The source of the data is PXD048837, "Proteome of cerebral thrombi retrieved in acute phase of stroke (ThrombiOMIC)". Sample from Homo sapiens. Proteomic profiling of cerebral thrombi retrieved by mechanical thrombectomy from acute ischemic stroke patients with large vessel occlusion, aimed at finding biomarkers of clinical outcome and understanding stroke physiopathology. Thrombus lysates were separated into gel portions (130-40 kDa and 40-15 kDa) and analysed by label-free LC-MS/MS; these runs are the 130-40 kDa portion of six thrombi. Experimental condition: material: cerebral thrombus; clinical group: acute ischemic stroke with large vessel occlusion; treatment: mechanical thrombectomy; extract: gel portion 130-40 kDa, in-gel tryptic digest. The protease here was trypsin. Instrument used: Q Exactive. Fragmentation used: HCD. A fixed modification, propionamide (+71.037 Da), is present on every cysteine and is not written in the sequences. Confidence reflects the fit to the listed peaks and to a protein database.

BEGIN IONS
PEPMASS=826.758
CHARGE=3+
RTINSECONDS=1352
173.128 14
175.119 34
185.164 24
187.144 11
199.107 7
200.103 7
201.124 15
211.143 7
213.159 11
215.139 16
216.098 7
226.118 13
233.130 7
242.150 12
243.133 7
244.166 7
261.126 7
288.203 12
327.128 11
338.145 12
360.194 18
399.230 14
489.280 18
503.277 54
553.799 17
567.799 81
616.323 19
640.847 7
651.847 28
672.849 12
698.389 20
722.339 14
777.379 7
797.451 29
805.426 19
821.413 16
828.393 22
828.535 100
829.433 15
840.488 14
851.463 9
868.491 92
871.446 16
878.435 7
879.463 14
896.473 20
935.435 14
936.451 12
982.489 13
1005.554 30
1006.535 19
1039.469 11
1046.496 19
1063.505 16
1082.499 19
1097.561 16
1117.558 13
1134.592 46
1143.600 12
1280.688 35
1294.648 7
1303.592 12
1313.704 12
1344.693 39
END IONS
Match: RLEGELVAHEPAIQNVLDM(+15.99)AEK [99%]
PTMs: oxidation on M19 | Chemical formula: C106H176N30O36S | Backbone bonds with an ion: 12 of 21 | Protein: Spectrin alpha chain, erythrocytic 1 (SPTA1, P02549) | Position in protein: 1757-1778 | Order not fixed by the main ion series: R1-E3, G4-L6, L17-K22
Assigned peaks:
185.164  LV-CO internal
213.159  LV internal
215.139  LE-CO internal
242.150  IQ internal
243.133  LE internal
338.145  AHE internal
399.230  b3
503.277  b9++
567.799  b10++
616.323  b11++
640.847  y12-CH4SO++
651.847  b12++
672.849  y12++
698.389  b6
722.339  y6
797.451  b7
805.426  prec-CH4SO+++
821.413  y7
829.433  b15++
851.463  b8-NH3
868.491  b8
935.435  y8
1005.554  b9
1046.496  y9-NH3
1063.505  y9
1117.558  b10-NH3
1134.592  b10
1280.688  y12-CH4SO
1344.693  y12